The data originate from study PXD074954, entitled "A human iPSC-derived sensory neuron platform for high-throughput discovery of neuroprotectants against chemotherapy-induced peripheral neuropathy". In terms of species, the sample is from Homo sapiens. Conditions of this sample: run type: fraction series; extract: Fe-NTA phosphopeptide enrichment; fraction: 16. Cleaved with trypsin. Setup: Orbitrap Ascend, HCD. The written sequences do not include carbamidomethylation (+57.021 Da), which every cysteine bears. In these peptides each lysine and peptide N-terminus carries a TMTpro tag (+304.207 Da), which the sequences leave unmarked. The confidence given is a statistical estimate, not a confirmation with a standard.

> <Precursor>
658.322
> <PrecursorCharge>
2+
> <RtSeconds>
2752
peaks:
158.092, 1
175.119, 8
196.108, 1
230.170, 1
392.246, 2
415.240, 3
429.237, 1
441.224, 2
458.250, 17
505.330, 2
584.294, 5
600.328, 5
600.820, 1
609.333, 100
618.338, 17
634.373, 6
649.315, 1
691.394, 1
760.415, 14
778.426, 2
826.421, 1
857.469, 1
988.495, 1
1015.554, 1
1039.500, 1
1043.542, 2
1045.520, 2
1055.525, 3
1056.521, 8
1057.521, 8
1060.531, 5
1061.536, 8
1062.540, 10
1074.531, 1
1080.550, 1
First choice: SLEGS[Phospho]PWR - 0.99
Molecular formula: C49[13C]7H88N13[15N]2O19P
Explained intensity: 67%
Bonds covered: 6 of 7
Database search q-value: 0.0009
Taxon: Homo sapiens
Measured neutral mass: 1314.629 Da
Order taken from the database: P6-W7
Fragment ions:
609.33	precursor-H3PO4++
458.25	y3+
760.42	b5-H3PO4+
175.12	y1+
634.37	b3+
584.29	y5-H3PO4+
392.25	b1+
505.33	b2+
1043.54	b7-H3PO4+
441.22	y3-NH3+
649.32	precursor-H2O++
857.47	b6-H3PO4+
691.39	b4+
158.09	y1-NH3+
826.42	y7-H3PO4+